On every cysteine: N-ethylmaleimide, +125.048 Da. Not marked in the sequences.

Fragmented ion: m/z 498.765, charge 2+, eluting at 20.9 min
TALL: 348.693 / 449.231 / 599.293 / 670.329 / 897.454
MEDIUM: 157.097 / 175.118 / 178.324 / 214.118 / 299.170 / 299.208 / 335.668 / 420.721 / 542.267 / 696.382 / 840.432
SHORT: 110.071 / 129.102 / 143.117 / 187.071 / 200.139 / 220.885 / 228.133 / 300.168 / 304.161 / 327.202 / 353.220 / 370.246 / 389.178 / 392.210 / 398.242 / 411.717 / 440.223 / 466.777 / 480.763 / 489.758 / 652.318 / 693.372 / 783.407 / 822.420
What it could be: {"VGGLAGTHER": 0.99}
Molecular formula: C41H69N15O14
Calculated mass: 995.5148 Da
Bonds covered: 8 of 9
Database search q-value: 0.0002
Neutral mass: 995.515 Da
Cleavage: one end was not made by the enzyme
Fragment annotation: imm H at 110.071 | a2 at 129.102 | b2 at 157.097 | y1 at 175.118 | b3 at 214.118 | int GGL at 228.133 | int GGLA at 299.170 | a4 at 299.208 | y2 at 304.161 | b4 at 327.202 | y6++ at 335.668 | a5 at 370.246 | y7++ at 392.210 | b5 at 398.242 | b9++ at 411.717 | y8++ at 420.721 | y9-H2O++ at 440.223 | y9++ at 449.231 | parent-H2O++ at 489.758 | y4 at 542.267 | y5 at 599.293 | y6-H2O at 652.318 | y6 at 670.329 | b8 at 693.372 | y7 at 783.407 | b9 at 822.420 | y8 at 840.432 | y9 at 897.454

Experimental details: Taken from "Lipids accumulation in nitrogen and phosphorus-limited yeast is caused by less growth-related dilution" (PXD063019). Species in the dataset: Yarrowia lipolytica and Rhodotorula toruloides. The sample: strain: IFO0880; material: cells; method: label-free data-dependent acquisition, Orbitrap Fusion Lumos. Digestion of the proteins employed trypsin. Fragmentation mode: HCD.